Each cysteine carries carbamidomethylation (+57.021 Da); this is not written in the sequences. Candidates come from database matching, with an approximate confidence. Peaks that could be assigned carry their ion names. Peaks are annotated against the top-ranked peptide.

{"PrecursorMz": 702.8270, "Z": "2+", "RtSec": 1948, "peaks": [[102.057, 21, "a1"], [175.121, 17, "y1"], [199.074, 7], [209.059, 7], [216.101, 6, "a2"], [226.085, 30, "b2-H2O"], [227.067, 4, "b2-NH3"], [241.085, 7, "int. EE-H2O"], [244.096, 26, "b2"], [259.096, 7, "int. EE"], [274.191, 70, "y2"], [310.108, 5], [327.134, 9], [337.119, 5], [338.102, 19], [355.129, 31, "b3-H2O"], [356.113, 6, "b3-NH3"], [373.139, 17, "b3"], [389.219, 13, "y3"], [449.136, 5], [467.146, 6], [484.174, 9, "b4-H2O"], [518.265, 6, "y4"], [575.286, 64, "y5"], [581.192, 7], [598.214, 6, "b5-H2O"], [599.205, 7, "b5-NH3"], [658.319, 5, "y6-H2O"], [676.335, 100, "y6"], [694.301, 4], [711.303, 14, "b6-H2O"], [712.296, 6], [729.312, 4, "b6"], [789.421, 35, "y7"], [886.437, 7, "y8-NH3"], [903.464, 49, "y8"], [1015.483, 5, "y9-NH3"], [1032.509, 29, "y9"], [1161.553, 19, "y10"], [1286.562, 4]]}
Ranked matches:
1. ENEENLTGEDVR (prob. 99%)
Modified residues: none
Formula: C55H89N17O26
Bonds covered: 10 of 11
Observed mass: 1403.639 Da

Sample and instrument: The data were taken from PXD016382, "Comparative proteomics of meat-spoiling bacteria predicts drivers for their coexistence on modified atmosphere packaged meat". The sample: material: bacterial cells; medium: meat simulation medium; time: exponential growth phase. Proteins were digested with trypsin. Measured on Q Exactive HF-X (HCD).